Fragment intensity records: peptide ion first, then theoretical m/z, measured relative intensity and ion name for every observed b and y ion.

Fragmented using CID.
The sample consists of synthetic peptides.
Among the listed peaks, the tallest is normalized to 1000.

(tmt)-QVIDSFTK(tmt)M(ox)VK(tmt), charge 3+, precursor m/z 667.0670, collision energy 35
358.229 ... 250 b_1
685.408 ... 1000 b_4
772.440 ... 250 b_5
821.486 ... 500 y_10²⁺

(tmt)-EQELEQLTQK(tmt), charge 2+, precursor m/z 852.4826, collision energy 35
359.213 ... 320 b_1
376.276 ... 730 y_1
487.271 ... 410 b_2
488.287 ... 40 y_6²⁺
504.334 ... 380 y_2
605.382 ... 890 y_3
616.314 ... 1000 b_3
673.380 ... 190 y_9²⁺
718.466 ... 520 y_4
729.398 ... 630 b_4
846.525 ... 70 y_5
858.441 ... 450 b_5
975.567 ... 550 y_6
986.499 ... 710 b_6
1088.651 ... 620 y_7
1099.583 ... 600 b_7
1200.631 ... 300 b_8
1217.694 ... 290 y_8
1328.690 ... 570 b_9
1345.752 ... 300 y_9

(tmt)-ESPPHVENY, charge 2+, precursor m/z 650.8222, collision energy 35
296.124 ... 50 y_2
331.151 ... 10 y_5²⁺
359.213 ... 50 b_1
389.208 ... 900 b_5²⁺
425.167 ... 100 y_3
428.203 ... 20 y_7²⁺
438.742 ... 450 b_6²⁺
446.245 ... 170 b_2
503.264 ... 1000 b_7²⁺
524.235 ... 50 y_4
543.298 ... 50 b_3
560.285 ... 690 b_8²⁺
640.350 ... 30 b_4
661.294 ... 20 y_5
758.347 ... 20 y_6
777.409 ... 360 b_5
855.400 ... 90 y_7
876.478 ... 300 b_6
942.432 ... 30 y_8
1005.520 ... 50 b_7

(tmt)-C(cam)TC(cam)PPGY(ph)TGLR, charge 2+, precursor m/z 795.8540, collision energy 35
288.203 ... 10 y_2
345.224 ... 50 y_3
390.201 ... 50 b_1
446.272 ... 20 y_4
491.249 ... 60 b_2
601.257 ... 20 y_10²⁺
651.279 ... 280 b_3
689.302 ... 30 y_5
746.323 ... 1000 y_6
748.332 ... 50 b_4
843.376 ... 50 y_7
845.385 ... 10 b_5
902.406 ... 20 b_6
940.429 ... 360 y_8
1100.459 ... 20 y_9
1145.436 ... 30 b_7
1201.507 ... 60 y_10
1246.484 ... 10 b_8
1303.505 ... 10 b_9
1416.589 ... 60 b_10

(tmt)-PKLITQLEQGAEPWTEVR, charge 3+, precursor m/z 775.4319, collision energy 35
274.187 ... 48 y_2
327.223 ... 32 b_1
341.247 ... 16 b_4²⁺
394.208 ... 63 y_6²⁺
403.230 ... 48 y_3
455.318 ... 175 b_2
458.730 ... 16 y_7²⁺
494.248 ... 16 y_8²⁺
504.278 ... 159 y_4
512.342 ... 190 b_7²⁺
522.759 ... 16 y_9²⁺
568.402 ... 159 b_3
576.863 ... 381 b_8²⁺
586.788 ... 95 y_10²⁺
640.892 ... 349 b_9²⁺
651.310 ... 95 y_11²⁺
669.403 ... 270 b_10²⁺
681.486 ... 206 b_4
690.357 ... 127 y_5
704.922 ... 698 b_11²⁺
707.852 ... 111 y_12²⁺
782.534 ... 79 b_5
787.410 ... 1000 y_6
817.969 ... 63 b_13²⁺
822.405 ... 95 y_14²⁺
878.947 ... 48 y_15²⁺
910.592 ... 175 b_6
916.452 ... 333 y_7
961.533 ... 127 b_15²⁺
987.489 ... 190 y_8
999.536 ... 32 y_17²⁺
1023.676 ... 95 b_7
1026.054 ... 143 b_16²⁺
1044.511 ... 444 y_9
1075.588 ... 270 b_17²⁺
1152.719 ... 111 b_8
1172.569 ... 175 y_10
1280.778 ... 16 b_9
1301.612 ... 111 y_11
1414.696 ... 32 y_12
1537.879 ... 48 b_12

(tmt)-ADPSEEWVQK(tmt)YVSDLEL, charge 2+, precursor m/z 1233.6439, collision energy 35
416.234 ... 350 b_2
729.362 ... 50 b_5
814.938 ... 130 b_10²⁺
838.419 ... 20 y_7
858.404 ... 70 b_6
869.467 ... 10 y_12²⁺
896.470 ... 210 b_11²⁺
933.988 ... 10 y_13²⁺
946.004 ... 310 b_12²⁺
989.520 ... 70 b_13²⁺
1044.484 ... 80 b_7
1047.033 ... 1000 b_14²⁺
1083.544 ... 10 y_16²⁺
1103.575 ... 270 b_15²⁺
1143.552 ... 90 b_8
1168.097 ... 550 b_16²⁺
1195.677 ... 80 y_8
1271.611 ... 40 b_9
1323.736 ... 40 y_9
1422.804 ... 30 y_10
1608.883 ... 40 y_11
1628.868 ... 20 b_10
1737.926 ... 30 y_12
1791.932 ... 30 b_11
1866.969 ... 10 y_13

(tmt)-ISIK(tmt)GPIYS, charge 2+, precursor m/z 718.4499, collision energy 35
269.113 ... 10 y_2
343.254 ... 70 b_1
430.286 ... 90 b_2
450.818 ... 180 b_4²⁺
479.250 ... 120 y_4
527.855 ... 70 b_6²⁺
536.271 ... 20 y_5
543.370 ... 100 b_3
584.397 ... 540 b_7²⁺
665.929 ... 1000 b_8²⁺
893.529 ... 160 y_6
900.628 ... 70 b_4
957.650 ... 30 b_5
1006.613 ... 60 y_7
1093.646 ... 140 y_8
1167.786 ... 10 b_7

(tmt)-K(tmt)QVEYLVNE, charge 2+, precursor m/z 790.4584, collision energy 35
262.103 ... 10 y_2
472.302 ... 160 b_4²⁺
553.834 ... 420 b_5²⁺
587.428 ... 30 b_1
610.376 ... 1000 b_6²⁺
637.319 ... 10 y_5
659.910 ... 910 b_7²⁺
715.487 ... 30 b_2
716.932 ... 760 b_8²⁺
814.555 ... 30 b_3
943.598 ... 80 b_4
1106.661 ... 70 b_5
1219.745 ... 100 b_6
1318.813 ... 80 b_7

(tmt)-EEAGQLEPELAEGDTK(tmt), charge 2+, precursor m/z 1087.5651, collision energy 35
359.213 ... 40 b_1
376.276 ... 60 y_1
477.323 ... 400 y_2
488.255 ... 110 b_2
559.292 ... 90 b_3
592.350 ... 20 y_3
616.314 ... 70 b_4
649.372 ... 160 y_4
744.373 ... 350 b_5
778.414 ... 90 y_5
779.912 ... 20 y_12²⁺
849.452 ... 150 y_6
857.457 ... 290 b_6
962.536 ... 150 y_7
986.499 ... 1000 b_7
1188.631 ... 920 y_9
1212.595 ... 100 b_9
1317.674 ... 190 y_10
1325.679 ... 80 b_10
1396.716 ... 80 b_11
1430.758 ... 120 y_11
1525.758 ... 100 b_12
1558.816 ... 10 y_12
1582.780 ... 10 b_13
1615.838 ... 70 y_13
1686.875 ... 50 y_14
1697.807 ... 250 b_14
1798.854 ... 20 b_15
1815.917 ... 30 y_15

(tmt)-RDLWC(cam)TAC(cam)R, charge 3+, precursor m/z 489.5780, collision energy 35
175.119 ... 219 y_1
193.639 ... 96 b_1²⁺
251.153 ... 945 b_2²⁺
254.121 ... 14 y_4²⁺
307.695 ... 123 b_3²⁺
334.136 ... 55 y_5²⁺
335.150 ... 178 y_2
386.271 ... 288 b_1
400.734 ... 205 b_4²⁺
406.187 ... 356 y_3
427.176 ... 27 y_6²⁺
480.750 ... 726 b_5²⁺
501.298 ... 14 b_2
507.234 ... 1000 y_4
531.274 ... 411 b_6²⁺
566.792 ... 863 b_7²⁺
614.382 ... 82 b_3
646.807 ... 891 b_8²⁺
667.265 ... 767 y_5
800.462 ... 27 b_4
853.344 ... 110 y_6
960.492 ... 14 b_5
966.428 ... 315 y_7
1132.577 ... 55 b_7